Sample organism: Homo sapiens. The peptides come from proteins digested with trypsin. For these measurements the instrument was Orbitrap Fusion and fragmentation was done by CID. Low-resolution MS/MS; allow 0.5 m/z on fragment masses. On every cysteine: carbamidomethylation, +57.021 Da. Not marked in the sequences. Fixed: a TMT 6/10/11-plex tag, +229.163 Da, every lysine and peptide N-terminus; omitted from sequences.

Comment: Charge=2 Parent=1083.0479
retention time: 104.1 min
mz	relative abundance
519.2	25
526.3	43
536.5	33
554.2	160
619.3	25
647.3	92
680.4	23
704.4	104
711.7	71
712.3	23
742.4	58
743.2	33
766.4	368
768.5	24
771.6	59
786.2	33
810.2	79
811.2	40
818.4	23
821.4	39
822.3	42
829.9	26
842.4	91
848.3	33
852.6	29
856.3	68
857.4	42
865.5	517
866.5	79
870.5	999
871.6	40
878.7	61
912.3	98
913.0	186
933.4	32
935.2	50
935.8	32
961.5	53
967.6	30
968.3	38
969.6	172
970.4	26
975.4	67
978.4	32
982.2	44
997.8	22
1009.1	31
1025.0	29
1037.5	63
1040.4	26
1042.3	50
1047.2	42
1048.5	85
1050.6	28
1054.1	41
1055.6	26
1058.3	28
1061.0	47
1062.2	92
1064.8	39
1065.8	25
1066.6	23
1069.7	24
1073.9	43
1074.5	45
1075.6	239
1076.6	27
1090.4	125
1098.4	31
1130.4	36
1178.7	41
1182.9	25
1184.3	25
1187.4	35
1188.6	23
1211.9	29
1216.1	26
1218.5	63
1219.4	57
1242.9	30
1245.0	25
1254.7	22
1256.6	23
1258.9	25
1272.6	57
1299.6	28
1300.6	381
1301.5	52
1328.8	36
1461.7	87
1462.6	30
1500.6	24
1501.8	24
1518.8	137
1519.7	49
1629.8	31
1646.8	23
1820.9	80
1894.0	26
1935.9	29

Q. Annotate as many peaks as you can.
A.
  768.5 y7
  865.5 y8 +P
  1075.6 y10 +PL
  1461.7 y13 +PCE
  1518.8 y14 +G
  1820.9 y17 +SSQ
  519.2 b3 +DSS
  647.3 b4 +Q
  704.4 b5 +G
  1090.4 b8 +PCE
  1187.4 b9 +P
  1300.6 b10 +L
  1894.0 b16
  1501.8 y14-NH3
  1629.8 y15-NH3
  619.3 a4
  933.4 a7
  1272.6 a10
  866.5 y8 13C
  1076.6 y10 13C
  1188.6 b9 13C
  1301.5 b10 13C
  1462.6 y13 13C
  1519.7 y14 13C

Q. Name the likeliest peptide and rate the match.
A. DSSQGPCEPLPGPLTQPR
Estimated probability: 0.99